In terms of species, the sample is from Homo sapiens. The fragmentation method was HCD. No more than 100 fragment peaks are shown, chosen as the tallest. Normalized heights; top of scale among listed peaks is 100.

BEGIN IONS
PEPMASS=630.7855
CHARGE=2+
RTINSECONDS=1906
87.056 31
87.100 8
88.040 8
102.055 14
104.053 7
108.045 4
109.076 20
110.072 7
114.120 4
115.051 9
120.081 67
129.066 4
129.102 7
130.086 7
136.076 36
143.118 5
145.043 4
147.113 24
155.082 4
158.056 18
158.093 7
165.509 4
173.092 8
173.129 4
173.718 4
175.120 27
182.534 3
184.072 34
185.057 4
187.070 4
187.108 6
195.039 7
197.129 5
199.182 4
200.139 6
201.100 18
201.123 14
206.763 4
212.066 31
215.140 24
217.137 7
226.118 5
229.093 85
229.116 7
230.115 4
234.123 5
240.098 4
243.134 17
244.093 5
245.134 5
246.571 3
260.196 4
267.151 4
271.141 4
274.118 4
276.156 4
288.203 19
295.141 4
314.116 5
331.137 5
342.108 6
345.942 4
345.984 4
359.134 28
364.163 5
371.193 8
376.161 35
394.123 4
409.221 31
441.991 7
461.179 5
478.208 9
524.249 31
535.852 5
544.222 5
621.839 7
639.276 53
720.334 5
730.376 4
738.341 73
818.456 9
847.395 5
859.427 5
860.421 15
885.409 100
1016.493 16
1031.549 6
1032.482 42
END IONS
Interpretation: NNFFVDDYAR
Match probability: 0.99
Competing matches: none
Molecular formula: C57H77N15O18
Mass error: -0.5 ppm
Share of listed intensity explained: 58%
Bonds covered: 7 of 9
Protein: UDP-glucose:glycoprotein glucosyltransferase 1 (UGGT1, Q9NYU2)
Taxon: Homo sapiens
Ions assigned: y1 at 175.120 | y3 at 409.221 | y4 at 524.249 | y5 at 639.276 | y6 at 738.341 | y7 at 885.409 | y8 at 1032.482 | b2 at 229.093 | b3 at 376.161 | y1-NH3 at 158.093 | y6-H2O at 720.334 | b2-NH3 at 212.066 | b3-NH3 at 359.134 | a1 at 87.056 | a2 at 201.100 | int DDY at 394.123 | D immonium at 88.040 | F immonium at 120.081 | Y immonium at 136.076